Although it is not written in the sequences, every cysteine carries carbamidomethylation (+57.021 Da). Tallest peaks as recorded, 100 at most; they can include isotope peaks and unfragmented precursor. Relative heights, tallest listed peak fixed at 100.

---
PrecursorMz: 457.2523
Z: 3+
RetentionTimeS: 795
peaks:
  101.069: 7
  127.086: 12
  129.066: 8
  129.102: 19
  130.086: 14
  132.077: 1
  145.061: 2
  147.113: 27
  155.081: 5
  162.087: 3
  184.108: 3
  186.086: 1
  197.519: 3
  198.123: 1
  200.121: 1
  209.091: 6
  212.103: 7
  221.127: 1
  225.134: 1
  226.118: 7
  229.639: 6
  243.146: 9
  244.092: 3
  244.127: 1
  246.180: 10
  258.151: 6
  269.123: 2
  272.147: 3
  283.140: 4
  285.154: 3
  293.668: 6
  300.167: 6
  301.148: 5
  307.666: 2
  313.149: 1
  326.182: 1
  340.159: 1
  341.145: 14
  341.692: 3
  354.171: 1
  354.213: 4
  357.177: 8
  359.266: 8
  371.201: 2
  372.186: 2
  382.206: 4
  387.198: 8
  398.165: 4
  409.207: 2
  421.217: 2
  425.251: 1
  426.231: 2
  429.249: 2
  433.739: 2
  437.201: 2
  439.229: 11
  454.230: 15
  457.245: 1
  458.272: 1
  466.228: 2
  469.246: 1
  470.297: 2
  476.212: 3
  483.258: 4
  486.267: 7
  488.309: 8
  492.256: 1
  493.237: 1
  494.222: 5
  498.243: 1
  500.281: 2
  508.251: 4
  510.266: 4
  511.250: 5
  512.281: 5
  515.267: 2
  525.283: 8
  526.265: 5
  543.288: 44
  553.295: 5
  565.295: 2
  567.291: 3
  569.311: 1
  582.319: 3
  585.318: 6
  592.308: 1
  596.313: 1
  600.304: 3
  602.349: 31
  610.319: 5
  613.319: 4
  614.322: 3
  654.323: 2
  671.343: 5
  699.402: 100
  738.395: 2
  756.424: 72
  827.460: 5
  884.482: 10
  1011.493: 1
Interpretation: NKSGVGAGPNELVK, almost certain, 99%
Modifications: none | Calculated mass: 1368.7361 Da | Precursor mass error: -0.8 ppm | Explained intensity: 77% | Backbone bonds with an ion: 11 of 13 | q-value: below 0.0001 | Neutral mass: 1368.735 Da | Order not shown by the fragments: N1-K2, S3-G4
Peak identities: 147.113 y1; 246.180 y2; 359.266 y3; 488.309 y4; 602.349 y5; 699.402 y6; 756.424 y7; 827.460 y8; 884.482 y9; 243.146 b2; 387.198 b4; 486.267 b5; 543.288 b6; 272.147 b6^2; 307.666 b7^2; 671.343 b8; 1011.493 b11; 129.102 y1-H2O; 130.086 y1-NH3; 470.297 y4-H2O; 585.318 y5-NH3; 341.692 y6-NH3^2; 433.739 y9-H2O^2; 512.281 y11-NH3^2; 225.134 b2-H2O; 226.118 b2-NH3; 313.149 b3-NH3; 526.265 b6-NH3; 596.313 b7-H2O; 654.323 b8-NH3; 458.272 a5; 127.086 int GP-CO; 129.066 int GA; 145.061 int SG; 155.081 int GP; 184.108 int PN-CO; 186.086 int GAG; 212.103 int PN; 244.092 int NE; 244.127 int SGV; 269.123 int GPN; 283.140 int GAGP; 285.154 int GVGA; 301.148 int SGVG; 340.159 int AGPN; 341.145 int PNE; 357.177 int NEL; 398.165 int GPNE; 454.230 int PNEL; 553.295 int PNELV

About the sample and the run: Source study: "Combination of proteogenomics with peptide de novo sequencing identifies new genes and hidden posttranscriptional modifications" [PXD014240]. The sample is from Sordaria macrospora. Conditions of this sample: strain: R19027 (wild type); genotype: wild type; genome: PRJNA391581; material: mycelium; time: 7 days; medium: BMM liquid medium; method: trypsin digestion, pH 8. The protease here was trypsin.